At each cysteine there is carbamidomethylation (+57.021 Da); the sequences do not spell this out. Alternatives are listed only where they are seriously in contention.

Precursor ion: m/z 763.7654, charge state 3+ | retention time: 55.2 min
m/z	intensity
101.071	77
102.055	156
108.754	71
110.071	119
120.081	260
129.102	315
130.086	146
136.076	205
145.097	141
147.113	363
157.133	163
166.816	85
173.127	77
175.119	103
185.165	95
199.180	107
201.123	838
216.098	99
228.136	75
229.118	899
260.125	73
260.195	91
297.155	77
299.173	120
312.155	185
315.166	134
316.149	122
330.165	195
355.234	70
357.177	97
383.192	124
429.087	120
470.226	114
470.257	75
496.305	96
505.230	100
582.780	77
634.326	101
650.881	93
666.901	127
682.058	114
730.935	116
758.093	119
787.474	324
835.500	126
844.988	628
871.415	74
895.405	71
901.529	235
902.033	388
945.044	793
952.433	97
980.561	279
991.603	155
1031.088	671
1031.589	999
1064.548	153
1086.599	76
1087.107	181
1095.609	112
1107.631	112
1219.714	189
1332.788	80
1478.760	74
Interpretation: VETASIDIQIIDRPGPPQIVK, probability 99%
Error: +0.2 ppm
Share of listed intensity explained: 75%
Taxon: Homo sapiens
Fragment assignments: {"101.071": "immonium Q", "102.055": "immonium E", "129.102": "y1-H2O", "130.086": "y1-NH3", "147.113": "y1", "201.123": "a2", "229.118": "b2", "260.125": "int(TAS)", "312.155": "b3-H2O", "316.149": "int(SID)", "330.165": "b3", "355.234": "int(IQI)", "357.177": "int(DIQ)", "383.192": "b4-H2O", "470.226": "b5-H2O", "470.257": "int(IDIQ)", "496.305": "y9++", "666.901": "y12++", "730.935": "y13++", "758.093": "precursor-NH3+++", "787.474": "y14++", "835.500": "y8", "844.988": "y15++", "901.529": "y16++", "902.033": "y16++ M+1", "945.044": "y17++", "980.561": "y18++", "991.603": "y9", "1031.088": "y19++", "1031.589": "y19++ M+1", "1086.599": "y20-H2O++", "1087.107": "y20-H2O++ M+1", "1095.609": "y20++", "1219.714": "y11", "1332.788": "y12"}

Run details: The sample was obtained from Homo sapiens. Conditions of this sample: clinical group: histologically normal; time: adult; material: esophagus; extract: SDS-PAGE gel protein fractionation; method: gel fractionation, LTQ Orbitrap Velos; fraction: 10. Which fragmentation method? HCD.